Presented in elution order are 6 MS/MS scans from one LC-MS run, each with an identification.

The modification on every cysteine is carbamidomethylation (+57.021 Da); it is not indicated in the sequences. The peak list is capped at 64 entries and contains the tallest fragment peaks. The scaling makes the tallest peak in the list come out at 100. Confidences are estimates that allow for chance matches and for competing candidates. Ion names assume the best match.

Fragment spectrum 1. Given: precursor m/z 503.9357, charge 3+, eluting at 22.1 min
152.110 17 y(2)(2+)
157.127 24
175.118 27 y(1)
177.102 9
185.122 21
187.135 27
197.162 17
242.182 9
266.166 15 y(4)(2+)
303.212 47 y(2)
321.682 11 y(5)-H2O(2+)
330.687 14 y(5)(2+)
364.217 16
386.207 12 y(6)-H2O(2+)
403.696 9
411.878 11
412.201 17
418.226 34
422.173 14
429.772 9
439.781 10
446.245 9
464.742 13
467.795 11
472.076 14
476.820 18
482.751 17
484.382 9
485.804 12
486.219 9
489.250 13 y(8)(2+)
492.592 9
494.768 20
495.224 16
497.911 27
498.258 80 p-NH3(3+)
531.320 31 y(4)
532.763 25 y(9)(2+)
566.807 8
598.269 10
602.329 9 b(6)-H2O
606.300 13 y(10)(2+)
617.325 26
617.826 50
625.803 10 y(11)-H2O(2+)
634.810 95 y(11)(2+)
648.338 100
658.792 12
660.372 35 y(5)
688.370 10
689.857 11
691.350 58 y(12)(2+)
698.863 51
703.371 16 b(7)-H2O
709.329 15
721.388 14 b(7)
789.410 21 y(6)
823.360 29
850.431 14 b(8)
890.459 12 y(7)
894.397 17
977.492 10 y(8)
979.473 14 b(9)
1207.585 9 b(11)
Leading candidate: KLGFSSTEEIDKR (high, 99%)
Mass error: +1.2 ppm | Cleavages seen: 11 of 12 | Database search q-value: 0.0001

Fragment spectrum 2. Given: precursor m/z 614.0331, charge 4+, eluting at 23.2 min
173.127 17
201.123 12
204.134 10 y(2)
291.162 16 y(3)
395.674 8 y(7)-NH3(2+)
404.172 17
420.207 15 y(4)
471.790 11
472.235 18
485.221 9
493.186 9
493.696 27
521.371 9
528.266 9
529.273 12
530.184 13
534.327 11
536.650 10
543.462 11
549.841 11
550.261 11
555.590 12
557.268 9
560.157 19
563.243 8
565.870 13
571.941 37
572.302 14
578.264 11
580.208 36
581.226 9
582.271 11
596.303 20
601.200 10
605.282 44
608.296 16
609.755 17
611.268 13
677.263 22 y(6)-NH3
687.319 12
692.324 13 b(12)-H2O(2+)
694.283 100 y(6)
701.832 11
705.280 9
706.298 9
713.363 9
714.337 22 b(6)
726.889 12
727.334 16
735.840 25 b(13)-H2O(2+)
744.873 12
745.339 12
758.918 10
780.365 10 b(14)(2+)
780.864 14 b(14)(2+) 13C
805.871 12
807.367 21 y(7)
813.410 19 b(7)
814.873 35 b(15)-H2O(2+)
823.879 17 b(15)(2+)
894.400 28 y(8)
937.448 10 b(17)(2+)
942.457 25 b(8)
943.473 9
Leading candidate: LREEADVEKDDTSASLNCESGK (fairly high, 90%)
Mass error: +0.4 ppm | Cleavages seen: 10 of 21 | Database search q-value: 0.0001

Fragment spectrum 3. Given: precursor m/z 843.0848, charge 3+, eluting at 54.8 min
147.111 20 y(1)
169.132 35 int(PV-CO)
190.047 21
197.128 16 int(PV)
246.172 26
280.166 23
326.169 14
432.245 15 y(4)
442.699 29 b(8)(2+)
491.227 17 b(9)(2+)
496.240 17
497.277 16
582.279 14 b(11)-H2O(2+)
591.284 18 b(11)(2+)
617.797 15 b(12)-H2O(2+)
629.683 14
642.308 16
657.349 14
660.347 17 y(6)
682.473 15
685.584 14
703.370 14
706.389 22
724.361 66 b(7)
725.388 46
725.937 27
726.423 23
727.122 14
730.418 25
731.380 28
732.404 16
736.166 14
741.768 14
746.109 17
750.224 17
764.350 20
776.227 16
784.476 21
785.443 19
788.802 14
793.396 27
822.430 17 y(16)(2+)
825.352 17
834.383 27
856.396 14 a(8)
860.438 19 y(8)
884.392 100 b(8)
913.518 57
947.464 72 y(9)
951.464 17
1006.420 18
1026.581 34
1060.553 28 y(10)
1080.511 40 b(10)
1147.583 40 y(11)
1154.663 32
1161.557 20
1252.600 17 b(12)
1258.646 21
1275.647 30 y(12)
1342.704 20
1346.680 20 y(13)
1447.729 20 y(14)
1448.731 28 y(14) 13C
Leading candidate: HLETSGVCPVTAQSLSEADLADVK (high, 99%)
Mass error: +2.1 ppm | Cleavages seen: 13 of 23 | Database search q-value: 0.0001

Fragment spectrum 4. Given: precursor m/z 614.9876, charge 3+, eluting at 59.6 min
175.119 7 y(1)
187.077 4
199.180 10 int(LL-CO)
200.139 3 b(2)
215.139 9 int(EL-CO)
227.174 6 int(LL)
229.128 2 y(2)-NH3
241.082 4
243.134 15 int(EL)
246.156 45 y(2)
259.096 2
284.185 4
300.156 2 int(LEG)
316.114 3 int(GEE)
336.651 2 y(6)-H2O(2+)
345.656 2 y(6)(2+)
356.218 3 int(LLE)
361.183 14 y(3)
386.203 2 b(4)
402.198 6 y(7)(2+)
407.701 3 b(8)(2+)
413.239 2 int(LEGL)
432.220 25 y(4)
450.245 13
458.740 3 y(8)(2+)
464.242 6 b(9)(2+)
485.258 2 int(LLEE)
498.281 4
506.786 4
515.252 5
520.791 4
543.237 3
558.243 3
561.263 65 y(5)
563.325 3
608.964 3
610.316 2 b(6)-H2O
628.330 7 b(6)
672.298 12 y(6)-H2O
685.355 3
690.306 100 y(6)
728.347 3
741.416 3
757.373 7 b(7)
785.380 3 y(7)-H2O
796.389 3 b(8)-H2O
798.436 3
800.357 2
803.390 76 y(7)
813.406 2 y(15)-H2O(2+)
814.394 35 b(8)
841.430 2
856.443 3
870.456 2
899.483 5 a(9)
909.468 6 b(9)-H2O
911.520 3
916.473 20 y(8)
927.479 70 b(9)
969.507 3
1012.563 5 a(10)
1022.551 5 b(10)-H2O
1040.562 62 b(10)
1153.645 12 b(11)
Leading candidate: AKGEELEGLLLEEADAR (high, 99%)
Mass error: +2.1 ppm | Cleavages seen: 13 of 16 | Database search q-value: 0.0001

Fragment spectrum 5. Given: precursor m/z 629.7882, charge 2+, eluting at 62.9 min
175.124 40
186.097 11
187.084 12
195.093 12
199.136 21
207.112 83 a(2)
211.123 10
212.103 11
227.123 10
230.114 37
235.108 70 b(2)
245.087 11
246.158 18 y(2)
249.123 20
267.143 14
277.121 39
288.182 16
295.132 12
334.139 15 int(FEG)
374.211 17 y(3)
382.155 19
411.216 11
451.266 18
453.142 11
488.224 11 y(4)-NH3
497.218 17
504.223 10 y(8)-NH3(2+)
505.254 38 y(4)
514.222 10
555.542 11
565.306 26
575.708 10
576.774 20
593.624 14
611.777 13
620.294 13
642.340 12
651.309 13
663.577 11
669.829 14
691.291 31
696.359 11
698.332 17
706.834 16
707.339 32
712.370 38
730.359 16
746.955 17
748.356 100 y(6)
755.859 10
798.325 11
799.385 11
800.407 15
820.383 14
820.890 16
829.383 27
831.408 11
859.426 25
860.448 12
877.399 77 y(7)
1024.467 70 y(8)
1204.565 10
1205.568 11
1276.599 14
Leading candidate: SFFEGWMQAR (high, 99%)
Mass error: +1.4 ppm | Cleavages seen: 6 of 9 | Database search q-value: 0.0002

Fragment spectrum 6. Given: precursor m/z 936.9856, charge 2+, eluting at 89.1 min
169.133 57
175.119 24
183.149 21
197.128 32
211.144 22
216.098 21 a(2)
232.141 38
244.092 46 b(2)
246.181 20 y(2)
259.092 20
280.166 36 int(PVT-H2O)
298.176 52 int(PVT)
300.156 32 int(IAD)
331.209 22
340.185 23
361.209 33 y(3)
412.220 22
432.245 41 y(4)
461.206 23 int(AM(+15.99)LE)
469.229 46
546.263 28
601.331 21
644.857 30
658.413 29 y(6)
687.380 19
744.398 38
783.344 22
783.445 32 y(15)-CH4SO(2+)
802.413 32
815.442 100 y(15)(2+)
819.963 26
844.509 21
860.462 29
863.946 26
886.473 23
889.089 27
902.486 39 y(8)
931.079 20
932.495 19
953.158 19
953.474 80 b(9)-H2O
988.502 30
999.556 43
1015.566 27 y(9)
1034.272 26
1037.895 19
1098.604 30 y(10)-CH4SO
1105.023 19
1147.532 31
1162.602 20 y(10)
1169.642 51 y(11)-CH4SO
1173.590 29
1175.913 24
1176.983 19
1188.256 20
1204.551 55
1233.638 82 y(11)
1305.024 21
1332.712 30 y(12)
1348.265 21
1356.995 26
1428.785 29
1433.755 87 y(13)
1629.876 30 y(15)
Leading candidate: NEPVTVAM(+15.99)LEDLIADVK (high, 99%)
Mass error: +0.9 ppm | Cleavages seen: 11 of 16 | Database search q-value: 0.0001

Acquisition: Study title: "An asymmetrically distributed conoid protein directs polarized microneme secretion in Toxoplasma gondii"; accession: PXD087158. This one is from Toxoplasma gondii ME49. Proximity-labelling proteomics in Toxoplasma gondii to map protein neighbourhoods of the inner conoid. CF5-TurboID samples were compared with cytosolic TurboID controls, and N- and C-terminal ICAT TurboID fusions were compared with matching controls, with two to three biological replicates each. Biotinylated proteins enriched on streptavidin magnetic beads, separated by SDS-PAGE, in-gel reduced, alkylated and trypsin-digested; peptides analysed by LC-MS/MS on Orbitrap Astral and Orbitrap Eclipse. Conditions of this sample: extract: streptavidin enrichment of biotinylated proteins, in-gel tryptic digest. Cleavage enzyme: trypsin.